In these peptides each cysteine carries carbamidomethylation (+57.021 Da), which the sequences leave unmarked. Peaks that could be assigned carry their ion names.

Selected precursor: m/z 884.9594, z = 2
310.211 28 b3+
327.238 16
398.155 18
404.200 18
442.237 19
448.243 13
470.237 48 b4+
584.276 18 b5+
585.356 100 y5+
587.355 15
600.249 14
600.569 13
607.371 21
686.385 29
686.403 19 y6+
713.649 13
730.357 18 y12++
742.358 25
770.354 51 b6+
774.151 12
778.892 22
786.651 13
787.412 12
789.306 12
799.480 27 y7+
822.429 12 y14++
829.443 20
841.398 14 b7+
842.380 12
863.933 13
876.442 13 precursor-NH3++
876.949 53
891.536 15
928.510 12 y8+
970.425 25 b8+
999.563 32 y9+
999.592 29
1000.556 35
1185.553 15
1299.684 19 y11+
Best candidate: [+26.0157]-VALCNWAELTPEVLK
Match probability: 90%
Modified residues: an acetaldehyde adduct on the N-terminus | Calculated monoisotopic mass: 1767.9229 Da | Mass error: -10.6 ppm | Bonds covered: 9 of 14 | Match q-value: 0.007 | Observed mass: 1767.904 Da | Residues the ladder does not order: A2-L3, P11-K15

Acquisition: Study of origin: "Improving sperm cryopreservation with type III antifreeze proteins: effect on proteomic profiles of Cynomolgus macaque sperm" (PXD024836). Experimental condition: organism: Macaca fascicularis; material: sperm. Proteolysis: trypsin. Acquisition was done on timsTOF Pro.